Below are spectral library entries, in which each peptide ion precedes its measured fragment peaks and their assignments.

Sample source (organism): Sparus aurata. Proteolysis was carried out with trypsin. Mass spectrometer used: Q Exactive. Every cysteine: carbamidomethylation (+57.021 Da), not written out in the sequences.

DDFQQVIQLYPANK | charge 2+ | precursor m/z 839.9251
1434.7118 = 102
1207.6584 = 82
1045.5952 = 101 <y9>
1018.5292 = 231
946.5312 = 234 <y8>
833.4486 = 106 <y7>
775.4454 = 82
772.8211 = 89
733.3105 = 126 <b6>
705.3875 = 101 <y6>
634.2433 = 87 <b5>
592.3054 = 236 <y5>
561.3137 = 83
506.1862 = 94 <b4>
429.2429 = 999 <y4>
378.1275 = 110 <b3>
339.1635 = 88
283.1388 = 85 <internal-PAN>
276.1323 = 167 <internal-FQ>
261.1541 = 186 <y2>
257.1229 = 118 <internal-QQ>
242.1475 = 87 <internal-IQ>
229.1168 = 85
228.1327 = 96 <internal-QV>
226.1171 = 281
217.1354 = 143
215.1378 = 159
213.0857 = 83
212.1016 = 81
201.1220 = 131
197.1273 = 100
185.1637 = 91
175.1179 = 193
169.1325 = 186
169.0962 = 111 <internal-PA>
147.1119 = 200 <y1>
136.0750 = 194 <immonium Y>
130.0856 = 158 <y1-NH3>
129.1016 = 300 <y1-H2O>
120.0802 = 584 <immonium F>
Chance of being right: 0.99